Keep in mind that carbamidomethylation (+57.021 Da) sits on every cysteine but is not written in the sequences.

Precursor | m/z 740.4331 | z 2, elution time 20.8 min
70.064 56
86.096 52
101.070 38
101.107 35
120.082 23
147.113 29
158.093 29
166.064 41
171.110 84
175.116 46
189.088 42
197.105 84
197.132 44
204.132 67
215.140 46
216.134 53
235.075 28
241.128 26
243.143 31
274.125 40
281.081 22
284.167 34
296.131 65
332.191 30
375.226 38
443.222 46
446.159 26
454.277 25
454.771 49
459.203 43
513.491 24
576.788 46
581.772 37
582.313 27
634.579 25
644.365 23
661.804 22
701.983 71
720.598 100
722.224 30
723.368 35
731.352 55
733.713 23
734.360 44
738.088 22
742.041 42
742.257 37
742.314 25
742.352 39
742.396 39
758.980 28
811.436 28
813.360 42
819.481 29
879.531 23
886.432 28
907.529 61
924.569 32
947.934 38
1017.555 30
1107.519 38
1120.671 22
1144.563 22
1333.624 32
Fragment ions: 70.06 is imm(P) | 86.10 is imm(L/I) | 101.07 is imm(Q) | 101.11 is imm(K) | 147.11 is y1 | 197.11 is b2-NH3 | 204.13 is y2 | 243.14 is y3-H2O | 332.19 is y4 | 443.22 is y5-NH3 | 454.28 is b9++ | 644.37 is y7 | 819.48 is b8-NH3 | 879.53 is a9 | 907.53 is b9
Possible peptides:
* GRPVLELAALQAGGK: 90%
Modifications: none | Elemental formula: C65H114N20O19 | Theoretical neutral mass: 1478.8569 Da | Precursor error: -3.6 ppm

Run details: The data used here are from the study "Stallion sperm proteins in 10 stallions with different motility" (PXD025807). Species: Equus caballus. Sample conditions: material: spermatozoa; method: reversed-phase UHPLC, positive ESI, Q-TOF, auto MS/MS, label-free. Digest: trypsin. Fragmentation type: CID.